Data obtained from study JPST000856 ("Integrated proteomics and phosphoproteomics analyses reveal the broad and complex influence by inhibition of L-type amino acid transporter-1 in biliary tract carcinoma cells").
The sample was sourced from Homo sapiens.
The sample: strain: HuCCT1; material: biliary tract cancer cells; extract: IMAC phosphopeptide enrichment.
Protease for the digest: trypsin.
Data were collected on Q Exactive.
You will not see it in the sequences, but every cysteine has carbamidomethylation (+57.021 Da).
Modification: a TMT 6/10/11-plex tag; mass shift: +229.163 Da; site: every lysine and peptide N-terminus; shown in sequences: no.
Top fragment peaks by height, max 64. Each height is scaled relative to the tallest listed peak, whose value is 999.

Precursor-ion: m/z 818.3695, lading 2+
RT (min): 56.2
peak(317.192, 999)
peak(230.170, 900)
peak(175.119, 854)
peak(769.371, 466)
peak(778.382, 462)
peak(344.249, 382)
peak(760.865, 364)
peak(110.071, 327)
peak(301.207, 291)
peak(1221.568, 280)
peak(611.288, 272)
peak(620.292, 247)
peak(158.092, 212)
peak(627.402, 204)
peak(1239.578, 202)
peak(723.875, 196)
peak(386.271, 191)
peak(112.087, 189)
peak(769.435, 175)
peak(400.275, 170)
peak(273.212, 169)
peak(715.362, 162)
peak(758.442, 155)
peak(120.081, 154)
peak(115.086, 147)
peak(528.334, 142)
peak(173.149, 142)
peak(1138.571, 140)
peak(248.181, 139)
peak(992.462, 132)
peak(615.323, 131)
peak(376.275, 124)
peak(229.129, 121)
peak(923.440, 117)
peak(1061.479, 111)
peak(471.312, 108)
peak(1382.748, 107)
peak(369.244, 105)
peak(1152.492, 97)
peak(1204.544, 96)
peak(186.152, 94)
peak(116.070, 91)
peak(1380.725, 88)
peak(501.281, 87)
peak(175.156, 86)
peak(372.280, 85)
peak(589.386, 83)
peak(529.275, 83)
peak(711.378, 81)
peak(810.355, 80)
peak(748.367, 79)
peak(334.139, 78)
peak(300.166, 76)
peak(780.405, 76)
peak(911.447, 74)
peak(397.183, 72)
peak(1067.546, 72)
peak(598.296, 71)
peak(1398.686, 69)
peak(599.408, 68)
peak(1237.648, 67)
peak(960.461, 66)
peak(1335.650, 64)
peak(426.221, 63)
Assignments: y3 = 317.192, whole tag = 230.170, y1 = 175.119, b8-H3PO4 = 1221.568, b8-H3PO4++ = 611.288, y1-NH3 = 158.092, b1 = 386.271, immonium R-NH3 = 112.087, immonium F = 120.081, y9-H3PO4 = 992.462, b3-H3PO4 = 615.323, y2-NH3 = 229.129, y8 = 923.440, y10-H3PO4 = 1152.492, b2-NH3 = 529.275, y7 = 810.355, internal AFD = 334.139, y3-NH3 = 300.166
Candidate: RCS[+79.9663]LCAFDAAR (0.99)
Formula: C61[13C]4H108N20[15N]O22PS2; Monoisotopic mass: 1634.7261 Da; Precursor mass error: -1.0 ppm; Explained intensity: 42%; Cleavages seen: 5 of 10; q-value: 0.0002; Protein: Keratinocyte-associated protein 3 (KRTCAP3, Q53RY4); Position in protein: 3-13; Precursor neutral mass: 1634.724 Da